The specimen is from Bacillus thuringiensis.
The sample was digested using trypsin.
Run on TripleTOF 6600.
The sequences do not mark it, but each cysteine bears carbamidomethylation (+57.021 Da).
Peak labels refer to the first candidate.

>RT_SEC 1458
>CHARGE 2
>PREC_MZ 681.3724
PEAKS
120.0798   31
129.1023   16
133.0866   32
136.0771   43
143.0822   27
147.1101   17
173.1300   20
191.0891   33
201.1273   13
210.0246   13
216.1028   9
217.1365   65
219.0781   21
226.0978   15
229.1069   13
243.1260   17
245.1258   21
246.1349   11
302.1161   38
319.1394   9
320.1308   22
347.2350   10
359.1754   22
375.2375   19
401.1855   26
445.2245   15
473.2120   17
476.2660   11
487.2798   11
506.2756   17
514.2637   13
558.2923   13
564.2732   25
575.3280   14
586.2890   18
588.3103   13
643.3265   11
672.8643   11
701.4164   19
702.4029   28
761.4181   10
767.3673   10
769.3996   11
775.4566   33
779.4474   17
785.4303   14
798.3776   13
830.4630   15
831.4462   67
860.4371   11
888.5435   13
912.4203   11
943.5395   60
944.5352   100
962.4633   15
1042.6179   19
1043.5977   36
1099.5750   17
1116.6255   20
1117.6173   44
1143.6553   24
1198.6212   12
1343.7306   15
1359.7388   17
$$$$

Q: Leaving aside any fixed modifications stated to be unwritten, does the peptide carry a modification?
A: No reportable modification.

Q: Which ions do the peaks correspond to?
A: 147.1101 (y1 +K) | 701.4164 (y6) | 830.4630 (y7 +E) | 943.5395 (y8 +L) | 1042.6179 (y9 +V) | 1143.6553 (y10 +T) | 219.0781 (b2 +SM) | 320.1308 (b3 +T) | 129.1023 (y1-H2O) | 302.1161 (b3-H2O) | 401.1855 (b4-H2O) | 514.2637 (b5-H2O) | 1198.6212 (b11-NH3) | 672.8643 (p-NH3²⁺)

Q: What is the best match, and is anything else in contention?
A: SMTVLELNDLVK - 0.99

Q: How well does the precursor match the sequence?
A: Theory gives m/z 681.3709; the error is then +2.2 ppm.

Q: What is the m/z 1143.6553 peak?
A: The m/z 1143.6553 peak is y10, meaning the last 10 residues (TVLELNDLVK), charge 1+.

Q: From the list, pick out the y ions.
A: y1, y6, y7, y8, y9 and y10.

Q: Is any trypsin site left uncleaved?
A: Missed sites: 0.